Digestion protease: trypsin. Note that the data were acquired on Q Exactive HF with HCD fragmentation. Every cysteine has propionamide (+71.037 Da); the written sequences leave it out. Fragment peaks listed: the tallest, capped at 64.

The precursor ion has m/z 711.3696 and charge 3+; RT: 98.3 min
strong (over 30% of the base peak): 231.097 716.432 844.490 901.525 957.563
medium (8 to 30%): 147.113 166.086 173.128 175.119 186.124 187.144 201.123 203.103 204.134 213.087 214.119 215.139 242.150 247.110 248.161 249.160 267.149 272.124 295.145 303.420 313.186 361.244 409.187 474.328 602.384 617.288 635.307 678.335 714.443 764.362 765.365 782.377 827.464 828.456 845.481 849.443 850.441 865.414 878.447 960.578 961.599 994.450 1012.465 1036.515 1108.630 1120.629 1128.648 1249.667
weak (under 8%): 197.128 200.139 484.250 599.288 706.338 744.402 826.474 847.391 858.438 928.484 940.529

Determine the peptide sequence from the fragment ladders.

The precursor at m/z 711.3696 with charge 3+ has a neutral mass of 2131.087 Da.

The y-ion series, read from the C-terminus, with a start of 19.018 (water plus a proton):
y1 147.113: +128.095 = K
y2 248.161: +101.048 = T
y3 361.244: +113.083 = L/I
y4 474.328: +113.084 = L/I
y5 602.384: +128.056 = Q
y6 716.432: +114.048 = N
y7 844.490: +128.058 = Q
y8 957.563: +113.073 = L/I
y9 1120.629: +163.066 = Y
y10 1249.667: +129.038 = E
MH+ exceeds the last y ion by 882.43, corresponding to a stretch of undetermined residues

b ladder, read from the N-terminal end, beginning with a proton (1.007):
b2 231.097: +230.090 = perhaps E + T, or M + V (order unknown)
b(n) 635.307: +404.210 = a stretch of undetermined residues
b(n) 782.377: +147.070 = F
b(n) 1012.465: +230.088 = perhaps E + T (order unknown)

From b 782.377, y 1249.667 and the neutral mass: 101.06 = T

Partial sequence: [gap 230.090][gap 404.210]FTEYLQNQLLTK. Leu and Ile weigh the same, so both are written L.

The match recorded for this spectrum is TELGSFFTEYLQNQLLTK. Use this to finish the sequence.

Gap 230.090 -> TE (230.090)
Gap 404.210 -> LGSF (404.206)
The peptide's calculated mass is 2131.084 Da.

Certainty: 0.99
Assigned peaks: 844.490: y7, 231.097: b2, 716.432: y6, 957.563: y8, 203.103: a2, 248.161: y2, 827.464: y7-NH3, 1120.629: y9, 147.113: y1, 361.244: y3, 242.150: int(LQ), 295.145: int(FF), 267.149: int(FF-CO), 865.414: b8-H2O, 1012.465: b9, 474.328: y4, 1249.667: y10, 617.288: b6-H2O, 764.362: b7-H2O, 602.384: y5, 994.450: b9-H2O, 215.139: int(LT), 213.087: b2-H2O, 635.307: b6, 187.144: int(LT-CO), 782.377: b7, 826.474: y7-H2O, 484.250: int(LQNQ), 197.128: int(LT-H2O)